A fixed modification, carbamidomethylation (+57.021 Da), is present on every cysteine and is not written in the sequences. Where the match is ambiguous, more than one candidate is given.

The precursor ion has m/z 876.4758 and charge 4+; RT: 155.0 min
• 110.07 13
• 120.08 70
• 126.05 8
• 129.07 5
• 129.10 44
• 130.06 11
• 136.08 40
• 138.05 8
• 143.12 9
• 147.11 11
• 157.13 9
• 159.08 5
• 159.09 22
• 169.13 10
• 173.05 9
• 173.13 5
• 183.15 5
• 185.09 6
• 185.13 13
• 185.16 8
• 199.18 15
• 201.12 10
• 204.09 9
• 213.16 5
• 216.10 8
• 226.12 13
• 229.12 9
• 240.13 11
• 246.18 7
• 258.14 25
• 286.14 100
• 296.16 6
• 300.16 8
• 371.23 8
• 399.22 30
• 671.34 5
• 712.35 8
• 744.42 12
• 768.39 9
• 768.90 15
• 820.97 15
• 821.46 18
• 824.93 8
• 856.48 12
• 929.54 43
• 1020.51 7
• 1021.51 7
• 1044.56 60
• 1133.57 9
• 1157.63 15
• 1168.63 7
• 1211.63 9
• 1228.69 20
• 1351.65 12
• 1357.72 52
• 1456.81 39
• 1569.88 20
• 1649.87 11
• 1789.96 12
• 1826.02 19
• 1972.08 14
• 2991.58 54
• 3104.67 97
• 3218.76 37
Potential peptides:
* DGLILTSRGPGTSFEFALAIVEALN(+0.98)GKEVAAQVK [very strong]
Modifications: deamidation on N25; Theoretical neutral mass: 3501.8719 Da; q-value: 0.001; From protein: Parkinson disease protein 7 (PARK7, Q99497); Order taken from the database: D1-G2, T6-R8, G9-T12, S13-E15, F16-L18, G26-K27, E28-Q32
Annotation: 286.14 is b3 | 3104.67 is y30 | 120.08 is F immonium | 1044.56 is y10 | 2991.58 is y29 | 1357.72 is y13 | 129.10 is y1-H2O | 929.54 is y9 | 1456.81 is y14 | 399.22 is b4 | 258.14 is a3 | 1569.88 is y15 | 1228.69 is y12 | 821.46 is y16++ isotope | 820.97 is y16++ | 1157.63 is y11 | 1972.08 is y19 | 185.13 is int(AL) | 856.48 is b8 | 744.42 is y7 | 147.11 is y1 | 201.12 is int(VE-CO) | 173.05 is b2 | 157.13 is int(AL-CO) | 229.12 is int(VE) | 300.16 is int(VEA) | 185.16 is int(IV-CO) | 371.23 is a4 | 246.18 is y2 | 1168.63 is b12 | 213.16 is int(IV) | 159.08 is int(GT)

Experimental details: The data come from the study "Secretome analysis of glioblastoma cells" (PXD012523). Material from Homo sapiens was analysed. Conditioned medium filtered and concentrated (10 kDa), ethanol-precipitated, trypsin in-solution digest, SPE desalting; 1 µg peptide on nano-RSLC C18 50 cm, 180 min gradient, Q Exactive Plus, DDA top15 HCD. The sample: strain: LN308 glioblastoma cell line; material: conditioned medium (secretome); medium: serum-free DMEM; extract: ethanol-precipitated proteins, tryptic digest. Proteins were proteolysed with trypsin.